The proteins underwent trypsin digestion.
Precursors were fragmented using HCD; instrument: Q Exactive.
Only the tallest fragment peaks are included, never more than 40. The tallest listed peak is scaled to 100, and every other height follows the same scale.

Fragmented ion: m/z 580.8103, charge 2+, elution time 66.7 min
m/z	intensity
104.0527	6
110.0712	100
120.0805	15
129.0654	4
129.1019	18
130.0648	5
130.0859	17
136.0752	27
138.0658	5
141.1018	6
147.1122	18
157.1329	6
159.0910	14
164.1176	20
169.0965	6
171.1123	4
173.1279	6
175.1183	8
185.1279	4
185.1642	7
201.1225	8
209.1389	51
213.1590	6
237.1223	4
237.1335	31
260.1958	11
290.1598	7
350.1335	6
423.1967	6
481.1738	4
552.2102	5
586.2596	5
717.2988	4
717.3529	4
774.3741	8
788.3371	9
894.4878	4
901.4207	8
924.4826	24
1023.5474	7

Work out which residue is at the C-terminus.
K = lysine.

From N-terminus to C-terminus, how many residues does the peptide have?
10 residues long.

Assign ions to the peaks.
110.0712  imm(H)
209.1389  a2
237.1335  b2
136.0752  imm(Y)
924.4826  y8
129.1019  y1-H2O
147.1122  y1
130.0859  y1-NH3
260.1958  y2
788.3371  b7
901.4207  b8
1023.5474  y9
290.1598  b3-H2O
350.1335  ADY internal
423.1967  b4
157.1329  AL-CO internal
104.0527  imm(M)
586.2596  b5
717.2988  b6
481.1738  ADYM internal
171.1123  VA internal
185.1279  AL internal

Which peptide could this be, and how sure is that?
HVADYMALLK
ID confidence: 99%